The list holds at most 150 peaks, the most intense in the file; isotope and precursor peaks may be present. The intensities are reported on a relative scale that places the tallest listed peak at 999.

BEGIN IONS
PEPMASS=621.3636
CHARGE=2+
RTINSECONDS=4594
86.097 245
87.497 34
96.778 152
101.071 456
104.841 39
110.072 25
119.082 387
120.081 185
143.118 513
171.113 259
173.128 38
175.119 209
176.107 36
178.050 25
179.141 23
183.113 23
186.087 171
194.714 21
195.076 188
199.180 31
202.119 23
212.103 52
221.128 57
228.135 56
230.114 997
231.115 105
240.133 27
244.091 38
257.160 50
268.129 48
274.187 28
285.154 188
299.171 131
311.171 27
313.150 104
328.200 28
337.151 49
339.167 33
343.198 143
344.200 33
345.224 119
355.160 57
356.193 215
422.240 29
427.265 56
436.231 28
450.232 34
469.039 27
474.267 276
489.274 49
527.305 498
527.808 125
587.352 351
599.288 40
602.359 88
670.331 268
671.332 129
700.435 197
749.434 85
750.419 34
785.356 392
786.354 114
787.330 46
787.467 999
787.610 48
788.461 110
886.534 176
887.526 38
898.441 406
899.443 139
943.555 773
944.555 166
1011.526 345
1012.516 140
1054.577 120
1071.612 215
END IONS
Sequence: AVQGVSLIEAVR - near certain
Mods: none
Bond coverage: 10 of 11
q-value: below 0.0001
From protein: Thiamine-phosphate synthase (thiE, P39594)
Organism: Bacillus subtilis
Precursor neutral mass: 1240.713 Da
Order taken from the database: A1-V2
Annotation:
ion	m/z
immonium L/I	86.097
immonium Q	101.071
a2	143.118
b2	171.113
y1	175.119
internal QG	186.087
internal VQ	228.135
y2-NH3	257.160
y2	274.187
internal VQG	285.154
b3	299.171
y3-NH3	328.200
b4-NH3	339.167
y3	345.224
b4	356.193
y4	474.267
y10-H2O++	527.305
y10-H2O++ 13C	527.808
y5	587.352
y6	700.435
y7	787.467
y8	886.534
y9	943.555
y9 13C	944.555
y10	1071.612

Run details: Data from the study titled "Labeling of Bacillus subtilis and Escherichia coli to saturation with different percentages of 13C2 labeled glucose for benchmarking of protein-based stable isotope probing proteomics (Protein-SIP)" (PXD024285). The study's record names Escherichia coli and Bacillus subtilis subsp. subtilis 6051-HGW. Conditions of this sample: strain: ATCC 6051; material: cells; medium: Bacillus minimal medium with glucose; treatment: glucose-2-13C labeling; dose: 0% 13C2 glucose (natural abundance). Protein cleavage by trypsin. Tandem mass spectra were obtained on Q Exactive Plus by means of HCD fragmentation.